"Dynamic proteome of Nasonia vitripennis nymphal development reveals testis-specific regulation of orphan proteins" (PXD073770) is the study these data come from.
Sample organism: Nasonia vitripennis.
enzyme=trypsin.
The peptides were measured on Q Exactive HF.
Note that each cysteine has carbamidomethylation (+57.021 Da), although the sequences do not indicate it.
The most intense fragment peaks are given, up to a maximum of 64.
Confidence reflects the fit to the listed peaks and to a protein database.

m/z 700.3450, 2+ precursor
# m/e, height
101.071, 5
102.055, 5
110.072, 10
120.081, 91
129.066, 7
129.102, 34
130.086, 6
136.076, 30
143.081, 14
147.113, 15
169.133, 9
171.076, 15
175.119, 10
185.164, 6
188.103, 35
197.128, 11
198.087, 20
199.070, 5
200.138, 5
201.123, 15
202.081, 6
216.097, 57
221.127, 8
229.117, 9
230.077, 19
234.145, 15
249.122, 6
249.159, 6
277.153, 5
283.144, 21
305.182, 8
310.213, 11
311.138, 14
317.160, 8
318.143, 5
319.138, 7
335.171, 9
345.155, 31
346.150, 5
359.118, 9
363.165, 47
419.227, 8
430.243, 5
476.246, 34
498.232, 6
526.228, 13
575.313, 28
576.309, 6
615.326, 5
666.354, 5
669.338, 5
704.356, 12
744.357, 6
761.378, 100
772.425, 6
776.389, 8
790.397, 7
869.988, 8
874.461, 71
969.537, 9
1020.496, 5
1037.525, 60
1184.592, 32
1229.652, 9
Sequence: NTFYLGEVGNASK (99%)
Modified residues: none
Chemical formula: C62H94N16O21
Calculated mass: 1398.6779 Da
Share of listed intensity explained: 79%
Cleavages seen: 11 of 12
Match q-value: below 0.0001
Protein match: Cytokine-like nuclear factor N-PAC (100115847, A0A7M7G5L3)
Protein positions: 382-394
Species: Nasonia vitripennis
Observed mass: 1398.675 Da
Order taken from the database: N1-T2
Annotation: {"102.055": "immonium E", "120.081": "immonium F", "129.102": "y1-18", "130.086": "y1-17", "136.076": "immonium Y", "147.113": "y1", "188.103": "a2", "198.087": "b2-18", "199.070": "b2-17", "201.123": "EV-28 internal", "216.097": "b2", "221.127": "TF-28 internal", "229.117": "EV internal", "234.145": "y2", "249.122": "TF internal", "249.159": "YL-28 internal", "277.153": "YL internal", "283.144": "FY-28 internal", "305.182": "y3", "311.138": "FY internal", "335.171": "a3", "345.155": "b3-18", "363.165": "b3", "419.227": "y4", "476.246": "y5", "498.232": "a4", "526.228": "b4", "575.313": "y6", "704.356": "y7", "744.357": "y8-17", "761.378": "y8", "874.461": "y9", "1020.496": "y10-17", "1037.525": "y10", "1184.592": "y11"}